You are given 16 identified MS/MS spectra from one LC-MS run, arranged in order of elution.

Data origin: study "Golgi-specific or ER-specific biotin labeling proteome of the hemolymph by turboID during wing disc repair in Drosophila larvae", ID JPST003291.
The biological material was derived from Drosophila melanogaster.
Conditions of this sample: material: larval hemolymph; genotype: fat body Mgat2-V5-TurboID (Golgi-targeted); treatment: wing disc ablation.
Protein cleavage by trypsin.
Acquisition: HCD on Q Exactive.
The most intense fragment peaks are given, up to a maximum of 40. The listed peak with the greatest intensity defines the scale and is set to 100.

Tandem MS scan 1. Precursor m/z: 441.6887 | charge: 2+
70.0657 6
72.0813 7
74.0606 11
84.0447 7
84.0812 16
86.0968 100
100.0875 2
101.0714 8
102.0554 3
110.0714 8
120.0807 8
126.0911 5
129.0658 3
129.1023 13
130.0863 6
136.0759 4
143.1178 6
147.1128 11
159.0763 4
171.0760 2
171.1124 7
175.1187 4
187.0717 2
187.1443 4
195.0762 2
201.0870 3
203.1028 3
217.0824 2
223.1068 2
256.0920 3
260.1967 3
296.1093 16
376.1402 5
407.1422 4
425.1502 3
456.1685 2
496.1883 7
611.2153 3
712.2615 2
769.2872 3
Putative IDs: {"LGTDAEC[+45.9877]K": "90%"}
Peak identities:
* 86.0968 = immonium L/I
* 84.0812 = immonium K-NH3
* 296.1093 = y_2
* 129.1023 = y_1-H2O
* 147.1128 = y_1
* 74.0606 = immonium T
* 171.1124 = b_2
* 84.0447 = immonium E-H2O
* 496.1883 = y_4
* 143.1178 = a_2
* 130.0863 = y_1-NH3
* 376.1402 = y_7-H2O++
* 159.0763 = int(GT)
* 407.1422 = y_3-H2O
* 769.2872 = y_7
* 611.2153 = y_5
* 102.0554 = immonium E
* 201.0870 = int(AE)
* 425.1502 = y_3
* 217.0824 = int(TD)
* 187.0717 = int(DA)
* 712.2615 = y_6

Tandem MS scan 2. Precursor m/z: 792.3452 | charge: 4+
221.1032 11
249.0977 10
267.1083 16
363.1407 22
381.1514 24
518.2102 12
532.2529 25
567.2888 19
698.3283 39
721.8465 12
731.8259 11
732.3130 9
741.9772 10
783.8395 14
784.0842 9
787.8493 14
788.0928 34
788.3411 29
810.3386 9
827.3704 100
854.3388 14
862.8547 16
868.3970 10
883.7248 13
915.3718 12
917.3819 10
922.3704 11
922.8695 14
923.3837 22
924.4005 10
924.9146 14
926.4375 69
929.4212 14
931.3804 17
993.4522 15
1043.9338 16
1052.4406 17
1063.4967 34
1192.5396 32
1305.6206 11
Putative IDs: {"ENHHSFYHEHNYEHIEHVEMYTQR": "99%"}
Molecular formula: C139H188N42O43S
Backbone bonds with an ion: 14 of 23
Residues the ladder does not order: E1-H3, S5-Y7, N11-E13, Y21-R24
Peak identities:
* 827.3704 = y_6
* 926.4375 = y_7
* 698.3283 = y_5
* 788.0928 = precursor-NH3++++
* 1063.4967 = y_8
* 1192.5396 = y_9
* 788.3411 = precursor-NH3++++ isotope
* 532.2529 = y_8++
* 381.1514 = b_3
* 363.1407 = b_3-H2O
* 567.2888 = y_4
* 931.3804 = b_14++
* 1052.4406 = b_8
* 862.8547 = b_13++
* 267.1083 = int(HE)
* 1043.9338 = b_16-NH3++
* 993.4522 = y_15++
* 924.9146 = y_14++
* 922.8695 = b_14-NH3++
* 854.3388 = b_13-NH3++
* 787.8493 = precursor-H2O++++
* 883.7248 = y_20+++
* 518.2102 = b_4
* 721.8465 = y_11++
* 915.3718 = b_7
* 1305.6206 = y_10
* 922.3704 = b_14-H2O++
* 249.0977 = int(HE-H2O)
* 810.3386 = y_6-NH3

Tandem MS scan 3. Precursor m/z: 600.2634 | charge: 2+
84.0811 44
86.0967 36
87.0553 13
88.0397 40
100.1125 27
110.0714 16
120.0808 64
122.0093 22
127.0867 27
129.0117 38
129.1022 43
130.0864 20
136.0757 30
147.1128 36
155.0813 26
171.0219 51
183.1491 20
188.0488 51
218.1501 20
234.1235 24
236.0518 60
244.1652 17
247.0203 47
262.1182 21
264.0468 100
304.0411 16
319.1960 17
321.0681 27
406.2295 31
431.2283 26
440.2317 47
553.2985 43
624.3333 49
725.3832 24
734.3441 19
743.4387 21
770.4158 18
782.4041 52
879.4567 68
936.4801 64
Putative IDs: {"NC[+45.9877]GPGTAFSTAK": "90%"}
Peak identities:
* 264.0468 = b_2
* 879.4567 = y_9
* 936.4801 = y_10
* 120.0808 = immonium F
* 236.0518 = a_2
* 782.4041 = y_8
* 624.3333 = y_6
* 247.0203 = b_2-NH3
* 440.2317 = y_9++
* 84.0811 = immonium K-NH3
* 129.1022 = y_1-H2O
* 553.2985 = y_5
* 147.1128 = y_1
* 406.2295 = y_4
* 321.0681 = b_3
* 127.0867 = int(GP-CO)
* 155.0813 = int(GP)
* 431.2283 = y_9-H2O++
* 725.3832 = y_7
* 130.0864 = y_1-NH3
* 218.1501 = y_2
* 319.1960 = y_3
* 304.0411 = b_3-NH3
* 87.0553 = a_1

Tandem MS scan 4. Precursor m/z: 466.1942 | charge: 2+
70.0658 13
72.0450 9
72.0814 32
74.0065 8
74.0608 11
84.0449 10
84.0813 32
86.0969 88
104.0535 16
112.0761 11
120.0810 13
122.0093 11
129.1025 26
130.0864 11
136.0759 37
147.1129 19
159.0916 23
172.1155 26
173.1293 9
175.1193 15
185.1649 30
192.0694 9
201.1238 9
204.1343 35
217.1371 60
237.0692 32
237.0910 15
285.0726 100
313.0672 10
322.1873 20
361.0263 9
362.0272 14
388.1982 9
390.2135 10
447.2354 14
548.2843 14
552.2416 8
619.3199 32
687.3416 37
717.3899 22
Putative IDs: {"C[+45.9877]YATGWGK": "90%"}
Peak identities:
* 285.0726 = a_2
* 136.0759 = immonium Y
* 204.1343 = y_2
* 84.0813 = immonium K-NH3
* 619.3199 = y_6
* 129.1025 = y_1-H2O
* 159.0916 = immonium W
* 147.1129 = y_1
* 447.2354 = y_4
* 548.2843 = y_5
* 74.0608 = immonium T
* 130.0864 = y_1-NH3
* 122.0093 = a_1
* 390.2135 = y_3
* 313.0672 = b_2

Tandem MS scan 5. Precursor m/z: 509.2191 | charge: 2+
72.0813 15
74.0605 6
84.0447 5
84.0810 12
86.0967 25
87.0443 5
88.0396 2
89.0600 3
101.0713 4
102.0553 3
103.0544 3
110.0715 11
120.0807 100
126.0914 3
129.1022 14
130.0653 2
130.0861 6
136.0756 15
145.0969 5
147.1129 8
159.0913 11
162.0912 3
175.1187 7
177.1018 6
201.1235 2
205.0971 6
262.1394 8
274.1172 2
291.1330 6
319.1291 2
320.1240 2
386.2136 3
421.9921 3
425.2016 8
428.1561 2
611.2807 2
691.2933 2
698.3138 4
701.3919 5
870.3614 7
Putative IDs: {"FGDSWYDK": "99%"}
Molecular formula: C48H60N10O15
Backbone bonds with an ion: 7 of 7
Residues the ladder does not order: none
Peak identities:
* 120.0807 = immonium F
* 136.0756 = immonium Y
* 129.1022 = y_1-H2O
* 84.0810 = immonium K-NH3
* 159.0913 = immonium W
* 425.2016 = y_3
* 262.1394 = y_2
* 147.1129 = y_1
* 870.3614 = y_7
* 177.1018 = a_2
* 205.0971 = b_2
* 130.0861 = y_1-NH3
* 698.3138 = y_5
* 88.0396 = immonium D
* 274.1172 = int(SW)
* 320.1240 = b_3
* 611.2807 = y_4

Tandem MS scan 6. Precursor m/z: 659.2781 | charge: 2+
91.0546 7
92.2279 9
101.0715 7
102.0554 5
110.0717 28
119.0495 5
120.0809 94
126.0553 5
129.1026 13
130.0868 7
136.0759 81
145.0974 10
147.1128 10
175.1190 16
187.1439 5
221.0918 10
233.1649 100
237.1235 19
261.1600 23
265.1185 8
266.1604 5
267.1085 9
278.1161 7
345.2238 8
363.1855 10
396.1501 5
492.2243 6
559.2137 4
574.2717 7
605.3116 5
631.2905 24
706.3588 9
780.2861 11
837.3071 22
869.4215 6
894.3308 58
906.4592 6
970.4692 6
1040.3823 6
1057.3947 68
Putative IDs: {"FIYGGC[+45.9877]GGNNNR": "90%"}
Peak identities:
* 233.1649 = a_2
* 120.0809 = immonium F
* 136.0759 = immonium Y
* 1057.3947 = y_10
* 894.3308 = y_9
* 631.2905 = y_6
* 261.1600 = b_2
* 837.3071 = y_8
* 175.1190 = y_1
* 780.2861 = y_7
* 221.0918 = int(YG)
* 574.2717 = y_5
* 278.1161 = int(YGG)

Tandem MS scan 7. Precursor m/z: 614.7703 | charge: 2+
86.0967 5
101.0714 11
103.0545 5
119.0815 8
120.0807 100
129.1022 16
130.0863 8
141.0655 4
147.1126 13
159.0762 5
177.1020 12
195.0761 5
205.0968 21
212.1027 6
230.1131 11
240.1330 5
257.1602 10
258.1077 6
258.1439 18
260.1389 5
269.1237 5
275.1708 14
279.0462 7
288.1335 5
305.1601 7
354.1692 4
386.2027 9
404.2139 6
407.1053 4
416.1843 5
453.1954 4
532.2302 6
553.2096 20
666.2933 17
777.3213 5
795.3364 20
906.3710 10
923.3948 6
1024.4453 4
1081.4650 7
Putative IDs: {"FGTQELC[+45.9877]EQK": "90%"}
Peak identities:
* 120.0807 = immonium F
* 205.0968 = b_2
* 553.2096 = y_4
* 795.3364 = y_6
* 258.1439 = y_2-NH3
* 666.2933 = y_5
* 129.1022 = y_1-H2O
* 275.1708 = y_2
* 147.1126 = y_1
* 177.1020 = a_2
* 101.0714 = immonium Q
* 230.1131 = int(TQ)
* 906.3710 = y_7-NH3
* 257.1602 = y_2-H2O
* 386.2027 = y_3-H2O
* 130.0863 = y_1-NH3
* 1081.4650 = y_9
* 279.0462 = int(C[+45.9877]E)
* 258.1077 = int(QE)
* 212.1027 = int(TQ-H2O)
* 404.2139 = y_3
* 923.3948 = y_7
* 532.2302 = y_9-H2O++
* 288.1335 = b_3-H2O
* 777.3213 = y_6-H2O
* 86.0967 = immonium L/I
* 159.0762 = int(GT)
* 453.1954 = y_7-H2O++
* 407.1053 = int(C[+45.9877]EQ)
* 1024.4453 = y_8
* 141.0655 = int(GT-H2O)

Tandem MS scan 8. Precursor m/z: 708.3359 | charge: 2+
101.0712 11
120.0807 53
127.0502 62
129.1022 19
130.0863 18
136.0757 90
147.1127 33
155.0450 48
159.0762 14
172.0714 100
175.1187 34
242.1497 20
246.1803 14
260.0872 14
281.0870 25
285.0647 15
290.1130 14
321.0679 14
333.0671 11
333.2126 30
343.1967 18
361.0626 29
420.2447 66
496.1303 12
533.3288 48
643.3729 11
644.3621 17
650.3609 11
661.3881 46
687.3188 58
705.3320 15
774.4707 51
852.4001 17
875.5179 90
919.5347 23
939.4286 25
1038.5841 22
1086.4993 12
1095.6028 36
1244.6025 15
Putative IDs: {"GNC[+45.9877]GYTLQLSSVK": "90%"}
Peak identities:
* 172.0714 = b_2
* 875.5179 = y_8
* 136.0757 = immonium Y
* 420.2447 = y_4
* 774.4707 = y_7
* 533.3288 = y_5
* 155.0450 = b_2-NH3
* 661.3881 = y_6
* 1095.6028 = y_10
* 147.1127 = y_1
* 333.2126 = y_3
* 361.0626 = b_4-NH3
* 1038.5841 = y_9
* 242.1497 = int(LQ)
* 129.1022 = y_1-H2O
* 130.0863 = y_1-NH3
* 343.1967 = int(TLQ)
* 644.3621 = y_6-NH3
* 1244.6025 = y_11
* 246.1803 = y_2
* 321.0679 = b_3
* 643.3729 = y_6-H2O
* 101.0712 = immonium Q

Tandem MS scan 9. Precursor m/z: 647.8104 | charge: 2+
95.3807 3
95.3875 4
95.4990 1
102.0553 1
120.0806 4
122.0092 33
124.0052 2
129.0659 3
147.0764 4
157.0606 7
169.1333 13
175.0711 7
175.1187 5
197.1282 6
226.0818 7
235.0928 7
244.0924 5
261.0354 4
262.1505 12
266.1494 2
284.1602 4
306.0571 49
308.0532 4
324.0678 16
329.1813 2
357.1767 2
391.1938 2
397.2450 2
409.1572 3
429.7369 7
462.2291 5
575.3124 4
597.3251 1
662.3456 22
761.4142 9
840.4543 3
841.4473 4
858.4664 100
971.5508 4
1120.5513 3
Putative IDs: {"SSC[+45.9877]LPVSLAESR": "90%"}
Peak identities:
* 858.4664 = y_8
* 306.0571 = b_3-H2O
* 662.3456 = y_6
* 324.0678 = b_3
* 169.1333 = int(PV-CO)
* 262.1505 = y_2
* 761.4142 = y_7
* 429.7369 = y_8++
* 175.0711 = b_2
* 157.0606 = b_2-H2O
* 197.1282 = int(PV)
* 462.2291 = y_4
* 175.1187 = y_1
* 575.3124 = y_5
* 147.0764 = a_2
* 971.5508 = y_9
* 841.4473 = y_8-NH3
* 284.1602 = int(PVS)
* 1120.5513 = y_10
* 840.4543 = y_8-H2O
* 391.1938 = y_3
* 397.2450 = int(LPVS)
* 266.1494 = int(PVS-H2O)
* 597.3251 = int(PVSLAE)
* 102.0553 = immonium E

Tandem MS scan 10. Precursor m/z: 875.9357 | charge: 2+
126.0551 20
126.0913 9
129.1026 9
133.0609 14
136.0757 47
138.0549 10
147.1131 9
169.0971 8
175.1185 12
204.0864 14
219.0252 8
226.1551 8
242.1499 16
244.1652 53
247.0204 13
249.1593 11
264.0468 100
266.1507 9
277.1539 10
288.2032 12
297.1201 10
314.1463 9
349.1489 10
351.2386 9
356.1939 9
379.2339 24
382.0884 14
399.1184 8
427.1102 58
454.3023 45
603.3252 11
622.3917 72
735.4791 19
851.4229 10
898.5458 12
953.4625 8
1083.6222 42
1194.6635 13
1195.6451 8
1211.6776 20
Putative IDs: {"C[+45.9877]NYLQGQYLPAPLPK": "90%"}
Peak identities:
* 264.0468 = b_2
* 622.3917 = y_6
* 427.1102 = b_3
* 244.1652 = y_2
* 136.0757 = immonium Y
* 454.3023 = y_4
* 1083.6222 = y_10
* 379.2339 = int(LPAP)
* 1211.6776 = y_11
* 735.4791 = y_7
* 242.1499 = int(LQ)
* 247.0204 = b_2-NH3
* 898.5458 = y_8
* 249.1593 = int(YL-CO)
* 349.1489 = int(GQY)
* 277.1539 = int(YL)
* 266.1507 = int(PAP)
* 129.1026 = y_1-H2O
* 314.1463 = int(QGQ)
* 147.1131 = y_1
* 169.0971 = int(PA)
* 226.1551 = y_2-H2O
* 399.1184 = a_3

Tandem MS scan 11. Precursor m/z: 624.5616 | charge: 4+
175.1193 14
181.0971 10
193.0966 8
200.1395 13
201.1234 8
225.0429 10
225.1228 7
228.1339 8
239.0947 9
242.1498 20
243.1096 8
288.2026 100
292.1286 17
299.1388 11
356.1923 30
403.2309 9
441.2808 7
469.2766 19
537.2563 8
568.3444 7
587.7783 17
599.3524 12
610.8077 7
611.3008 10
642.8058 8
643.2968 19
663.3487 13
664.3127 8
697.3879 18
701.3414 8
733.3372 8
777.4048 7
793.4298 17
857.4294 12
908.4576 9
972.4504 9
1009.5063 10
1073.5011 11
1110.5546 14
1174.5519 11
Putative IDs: {"IQNIVELGYYQTTDGHM[Oxidation]IDLR": "99%"}
Molecular formula: C109H171N29O36S
Backbone bonds with an ion: 14 of 20
Residues the ladder does not order: I1-Q2, L7-Y9, Y10-Q11, G15-H16, M17-I18
Peak identities:
* 288.2026 = y_2
* 356.1923 = b_3
* 242.1498 = b_2
* 643.2968 = y_16+++
* 469.2766 = b_4
* 697.3879 = b_6
* 793.4298 = y_7-CH4SO
* 587.7783 = y_10++
* 292.1286 = int(YQ)
* 175.1193 = y_1
* 1110.5546 = y_10-CH4SO
* 663.3487 = y_5
* 200.1395 = int(NI-CO)
* 599.3524 = y_5-CH4SO
* 857.4294 = y_7
* 1174.5519 = y_10
* 1073.5011 = y_9
* 1009.5063 = y_9-CH4SO
* 908.4576 = y_8-CH4SO
* 972.4504 = y_8
* 403.2309 = y_3
* 701.3414 = y_12-CH4SO++
* 228.1339 = int(NI)
* 733.3372 = y_12++
* 537.2563 = y_9++
* 642.8058 = y_11-H2O++
* 243.1096 = int(QN)
* 225.1228 = b_2-NH3
* 441.2808 = a_4
* 568.3444 = b_5

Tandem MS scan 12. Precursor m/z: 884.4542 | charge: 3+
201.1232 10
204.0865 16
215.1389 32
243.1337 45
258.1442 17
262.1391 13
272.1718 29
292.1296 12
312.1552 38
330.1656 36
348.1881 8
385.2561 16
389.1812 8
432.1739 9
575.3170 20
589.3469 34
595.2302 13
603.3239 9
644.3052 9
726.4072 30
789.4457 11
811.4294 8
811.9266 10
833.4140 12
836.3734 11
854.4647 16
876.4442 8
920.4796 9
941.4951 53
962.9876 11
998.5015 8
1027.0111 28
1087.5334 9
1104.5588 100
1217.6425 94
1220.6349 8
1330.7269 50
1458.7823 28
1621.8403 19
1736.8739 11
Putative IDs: {"LESLGVGASTDYQIIYSQHGFLPR": "99%"}
Molecular formula: C120H183N31O37
Backbone bonds with an ion: 17 of 23
Residues the ladder does not order: L1-E2, L4-V6, S9-T10, G20-F21, P23-R24
Peak identities:
* 1104.5588 = y_9
* 1217.6425 = y_10
* 941.4951 = y_8
* 1330.7269 = y_11
* 243.1337 = b_2
* 312.1552 = b_3-H2O
* 330.1656 = b_3
* 589.3469 = y_5
* 215.1389 = a_2
* 726.4072 = y_6
* 272.1718 = y_2
* 1458.7823 = y_12
* 1027.0111 = y_18++
* 1621.8403 = y_13
* 258.1442 = int(SLG)
* 854.4647 = y_7
* 385.2561 = y_3
* 292.1296 = int(YQ)
* 962.9876 = y_16++
* 1736.8739 = y_14
* 201.1232 = int(SL)
* 811.9266 = y_13++ isotope
* 1087.5334 = y_9-NH3
* 811.4294 = y_13++
* 998.5015 = y_17++

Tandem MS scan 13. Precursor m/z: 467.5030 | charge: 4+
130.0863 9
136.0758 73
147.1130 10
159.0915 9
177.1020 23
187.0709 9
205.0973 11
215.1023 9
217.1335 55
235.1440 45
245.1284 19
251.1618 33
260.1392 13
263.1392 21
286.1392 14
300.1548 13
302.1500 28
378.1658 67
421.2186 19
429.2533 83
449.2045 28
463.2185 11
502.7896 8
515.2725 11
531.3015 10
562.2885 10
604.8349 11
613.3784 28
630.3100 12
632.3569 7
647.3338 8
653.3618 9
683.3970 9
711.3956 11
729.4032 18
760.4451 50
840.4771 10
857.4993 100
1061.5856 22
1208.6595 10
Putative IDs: {"YVDALPFGFPFNRPVK": "99%"}
Molecular formula: C92H131N21O21
Backbone bonds with an ion: 11 of 15
Residues the ladder does not order: Y1-V2, N12-V15
Peak identities:
* 857.4993 = y_7
* 429.2533 = y_7++
* 136.0758 = immonium Y
* 378.1658 = b_3
* 760.4451 = y_6
* 235.1440 = a_2
* 449.2045 = b_4
* 613.3784 = y_5
* 302.1500 = int(PFG)
* 177.1020 = int(FG-CO)
* 1061.5856 = y_9
* 263.1392 = b_2
* 245.1284 = b_2-H2O
* 286.1392 = int(VDA)
* 300.1548 = int(DAL)
* 711.3956 = int(PFNRPV)
* 515.2725 = int(PFNR)
* 604.8349 = y_10++
* 205.0973 = int(FG)
* 840.4771 = y_7-NH3
* 147.1130 = y_1
* 1208.6595 = y_10
* 531.3015 = y_9++
* 562.2885 = b_5
* 215.1023 = int(VD)
* 130.0863 = y_1-NH3
* 653.3618 = y_11++
* 187.0709 = int(DA)
* 502.7896 = y_8++

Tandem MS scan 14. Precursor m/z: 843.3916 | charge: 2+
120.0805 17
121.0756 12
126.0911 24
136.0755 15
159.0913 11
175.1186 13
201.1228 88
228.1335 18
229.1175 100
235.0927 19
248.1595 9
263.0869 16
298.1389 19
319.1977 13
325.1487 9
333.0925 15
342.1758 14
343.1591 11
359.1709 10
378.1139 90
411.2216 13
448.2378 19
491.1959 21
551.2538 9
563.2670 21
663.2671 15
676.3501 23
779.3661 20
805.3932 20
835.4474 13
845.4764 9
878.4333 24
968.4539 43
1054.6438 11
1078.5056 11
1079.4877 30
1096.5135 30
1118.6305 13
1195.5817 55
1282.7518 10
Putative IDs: {"DLC[+45.9877]IVQYELDEATK": "90%"}
Peak identities:
* 229.1175 = b_2
* 378.1139 = b_3
* 201.1228 = a_2
* 1195.5817 = y_10
* 968.4539 = y_8
* 1096.5135 = y_9
* 1079.4877 = y_9-NH3
* 676.3501 = y_6
* 563.2670 = y_5
* 491.1959 = b_4
* 805.3932 = y_7
* 448.2378 = y_4
* 235.0927 = int(LC[+45.9877]-CO)
* 228.1335 = int(VQ)
* 263.0869 = int(LC[+45.9877])
* 136.0755 = immonium Y
* 319.1977 = y_3
* 1078.5056 = y_9-H2O
* 248.1595 = y_2

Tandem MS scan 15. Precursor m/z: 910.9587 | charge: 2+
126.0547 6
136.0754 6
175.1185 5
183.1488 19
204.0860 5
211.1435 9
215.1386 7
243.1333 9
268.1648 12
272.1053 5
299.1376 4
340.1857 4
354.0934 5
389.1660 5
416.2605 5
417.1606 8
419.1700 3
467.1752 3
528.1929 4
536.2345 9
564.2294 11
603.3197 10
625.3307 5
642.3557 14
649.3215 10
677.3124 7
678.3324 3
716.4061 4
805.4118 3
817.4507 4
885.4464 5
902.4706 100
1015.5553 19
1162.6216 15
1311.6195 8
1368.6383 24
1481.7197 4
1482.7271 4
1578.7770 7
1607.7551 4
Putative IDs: {"IEPLGC[+45.9877]FLPYPEIQR": "90%"}
Peak identities:
* 902.4706 = y_7
* 1368.6383 = y_11
* 183.1488 = int(PL-CO)
* 1015.5553 = y_8
* 1162.6216 = y_9
* 642.3557 = y_5
* 268.1648 = int(PLG)
* 564.2294 = int(PLGC[+45.9877]F)
* 211.1435 = int(PL)
* 243.1333 = b_2
* 417.1606 = int(PLGC[+45.9877])
* 1311.6195 = y_10
* 677.3124 = int(PLGC[+45.9877]FL)
* 1578.7770 = y_13
* 215.1386 = a_2
* 136.0754 = immonium Y
* 416.2605 = y_3
* 625.3307 = y_5-NH3
* 175.1185 = y_1
* 354.0934 = int(GC[+45.9877]F)
* 885.4464 = y_7-NH3
* 340.1857 = b_3
* 1482.7271 = y_12 isotope
* 1481.7197 = y_12
* 805.4118 = y_6
* 467.1752 = int(LGC[+45.9877]F)

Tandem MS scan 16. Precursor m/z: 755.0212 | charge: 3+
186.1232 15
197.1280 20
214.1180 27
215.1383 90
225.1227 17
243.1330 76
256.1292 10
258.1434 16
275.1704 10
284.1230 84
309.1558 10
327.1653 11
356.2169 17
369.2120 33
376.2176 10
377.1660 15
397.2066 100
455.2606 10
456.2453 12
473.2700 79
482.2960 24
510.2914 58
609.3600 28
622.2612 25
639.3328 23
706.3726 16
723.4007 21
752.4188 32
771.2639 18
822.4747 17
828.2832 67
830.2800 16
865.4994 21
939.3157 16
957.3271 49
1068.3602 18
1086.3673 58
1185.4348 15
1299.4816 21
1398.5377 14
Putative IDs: {"ELLPGEIIVNVEEGC[+45.9877]C[+45.9877]PTQK": "90%"}
Peak identities:
* 397.2066 = int(LPGE)
* 215.1383 = a_2
* 284.1230 = int(PGE)
* 473.2700 = y_4
* 243.1330 = b_2
* 828.2832 = y_7
* 510.2914 = b_5
* 1086.3673 = y_9
* 957.3271 = y_8
* 752.4188 = b_7
* 609.3600 = int(PGEIIV)
* 214.1180 = int(VN)
* 622.2612 = y_5
* 482.2960 = a_5
* 639.3328 = b_6
* 1299.4816 = y_11
* 865.4994 = b_8
* 771.2639 = y_6
* 1068.3602 = y_9-H2O
* 356.2169 = b_3
* 225.1227 = b_2-H2O
* 258.1434 = y_2-NH3
* 939.3157 = y_8-H2O
* 1185.4348 = y_10
* 186.1232 = int(VN-CO)
* 1398.5377 = y_12
* 456.2453 = y_4-NH3
* 327.1653 = int(PTQ)
* 455.2606 = y_4-H2O
* 309.1558 = int(PTQ-H2O)
* 376.2176 = y_3
* 275.1704 = y_2